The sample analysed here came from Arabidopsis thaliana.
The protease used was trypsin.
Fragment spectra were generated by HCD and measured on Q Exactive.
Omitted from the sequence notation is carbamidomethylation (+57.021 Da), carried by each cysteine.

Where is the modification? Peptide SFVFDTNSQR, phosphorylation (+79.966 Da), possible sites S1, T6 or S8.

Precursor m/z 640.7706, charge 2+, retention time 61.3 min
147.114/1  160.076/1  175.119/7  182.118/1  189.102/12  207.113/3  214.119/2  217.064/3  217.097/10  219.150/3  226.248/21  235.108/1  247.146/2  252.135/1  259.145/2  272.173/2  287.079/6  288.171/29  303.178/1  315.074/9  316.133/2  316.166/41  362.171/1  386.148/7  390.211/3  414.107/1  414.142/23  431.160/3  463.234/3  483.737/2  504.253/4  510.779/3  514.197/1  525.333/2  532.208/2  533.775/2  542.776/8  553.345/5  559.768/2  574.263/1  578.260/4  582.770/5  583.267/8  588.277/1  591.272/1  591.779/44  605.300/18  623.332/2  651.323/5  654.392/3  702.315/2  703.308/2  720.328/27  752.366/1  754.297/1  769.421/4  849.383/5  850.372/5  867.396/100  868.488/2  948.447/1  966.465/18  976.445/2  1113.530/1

The modified site is S1, giving S[Phospho]FVFDTNSQR. Evidence: b3 at 414.142, y6 at 720.328 and y7 at 867.396. Fits S1. Does not fit T6. ion(s): b3 at 414.142, y6 at 720.328 and y7 at 867.396 | fits: S1 | does not fit: S8.

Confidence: 99%
Fragment ions: 867.396 = y7, 591.779 = p-H3PO4²⁺, 316.166 = b3-H3PO4, 720.328 = y6, 414.142 = b3, 605.300 = y5, 966.465 = y8, 217.097 = b2-H3PO4, 315.074 = b2, 175.119 = y1, 386.148 = a3, 287.079 = a2, 849.383 = y7-H2O, 850.372 = y7-NH3, 504.253 = y4, 578.260 = b5-H3PO4, 463.234 = b4-H3PO4, 390.211 = y3, 219.150 = internal-FV-CO, 483.737 = y8²⁺, 247.146 = internal-FV, 702.315 = y6-H2O, 1113.530 = y9, 588.277 = y5-NH3, 362.171 = internal-VFD, 303.178 = y2, 948.447 = y8-H2O